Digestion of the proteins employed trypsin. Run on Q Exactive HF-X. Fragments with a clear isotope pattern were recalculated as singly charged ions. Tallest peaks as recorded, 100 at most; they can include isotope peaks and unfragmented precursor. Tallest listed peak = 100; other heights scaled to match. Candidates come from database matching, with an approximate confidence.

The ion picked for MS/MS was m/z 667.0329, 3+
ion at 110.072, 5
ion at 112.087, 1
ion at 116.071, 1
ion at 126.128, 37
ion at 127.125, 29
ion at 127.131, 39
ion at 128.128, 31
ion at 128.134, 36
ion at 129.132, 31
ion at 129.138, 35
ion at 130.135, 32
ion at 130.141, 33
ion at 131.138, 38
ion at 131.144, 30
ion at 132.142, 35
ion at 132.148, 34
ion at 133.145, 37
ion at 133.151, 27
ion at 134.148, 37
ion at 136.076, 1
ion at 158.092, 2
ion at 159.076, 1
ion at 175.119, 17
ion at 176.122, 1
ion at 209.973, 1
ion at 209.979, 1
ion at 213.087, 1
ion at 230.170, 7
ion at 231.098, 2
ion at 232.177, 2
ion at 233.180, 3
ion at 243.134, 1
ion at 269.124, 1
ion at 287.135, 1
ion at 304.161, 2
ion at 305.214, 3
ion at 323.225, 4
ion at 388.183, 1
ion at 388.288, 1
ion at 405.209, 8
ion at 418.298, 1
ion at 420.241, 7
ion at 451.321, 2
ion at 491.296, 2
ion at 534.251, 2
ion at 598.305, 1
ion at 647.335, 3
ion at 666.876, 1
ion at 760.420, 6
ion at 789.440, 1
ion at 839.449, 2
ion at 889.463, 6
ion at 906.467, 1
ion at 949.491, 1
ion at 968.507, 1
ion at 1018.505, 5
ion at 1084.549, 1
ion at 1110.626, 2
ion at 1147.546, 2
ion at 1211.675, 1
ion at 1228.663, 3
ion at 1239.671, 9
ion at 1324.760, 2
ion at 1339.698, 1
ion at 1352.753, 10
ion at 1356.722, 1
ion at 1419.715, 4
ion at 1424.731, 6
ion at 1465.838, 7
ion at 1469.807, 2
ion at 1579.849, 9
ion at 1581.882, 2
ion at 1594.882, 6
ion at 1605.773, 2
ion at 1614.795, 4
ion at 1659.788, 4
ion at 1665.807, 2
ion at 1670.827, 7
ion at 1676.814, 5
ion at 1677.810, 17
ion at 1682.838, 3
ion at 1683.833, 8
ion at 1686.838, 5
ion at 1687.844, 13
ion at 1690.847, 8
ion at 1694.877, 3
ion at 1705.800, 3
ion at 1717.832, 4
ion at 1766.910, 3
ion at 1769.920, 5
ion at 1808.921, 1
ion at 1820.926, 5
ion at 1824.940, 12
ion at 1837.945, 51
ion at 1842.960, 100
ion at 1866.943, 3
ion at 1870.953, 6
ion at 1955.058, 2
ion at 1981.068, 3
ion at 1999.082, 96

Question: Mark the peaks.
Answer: 175.119 = y1, 304.161 = y2, 405.209 = y3, 534.251 = y4, 647.335 = y5, 760.420 = y6, 889.463 = y7, 1018.505 = y8, 1147.546 = y9, 1579.849 = y10, 420.241 = b1, 491.296 = b3++, 1110.626 = b4, 1239.671 = b5, 1352.753 = b6, 1465.838 = b7, 1594.882 = b8, 158.092 = y1-NH3, 287.135 = y2-NH3, 388.183 = y3-NH3, 1211.675 = a5, 1324.760 = a6, 1999.082 = precursor, 112.087 = imm(R-NH3), 305.214 = cleaved tag, 126.128 = reporter, 127.125 = reporter, 127.131 = reporter, 128.128 = reporter, 128.134 = reporter, 129.132 = reporter, 129.138 = reporter, 130.135 = reporter, 130.141 = reporter, 131.138 = reporter, 131.144 = reporter, 132.142 = reporter, 132.148 = reporter, 133.145 = reporter, 133.151 = reporter, 134.148 = reporter, 176.122 = y1 13C

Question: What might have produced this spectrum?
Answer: [TMTpro]-DK[TMTpro]EEELLETER
Est. probability: 99%
Also possible: none

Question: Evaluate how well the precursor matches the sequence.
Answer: The error is +0.1 ppm relative to the theoretical m/z of 667.0328.

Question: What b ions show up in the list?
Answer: b1, b3, b4, b5, b6, b7 and b8.

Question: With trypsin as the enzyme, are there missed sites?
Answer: 1 altogether: after K2.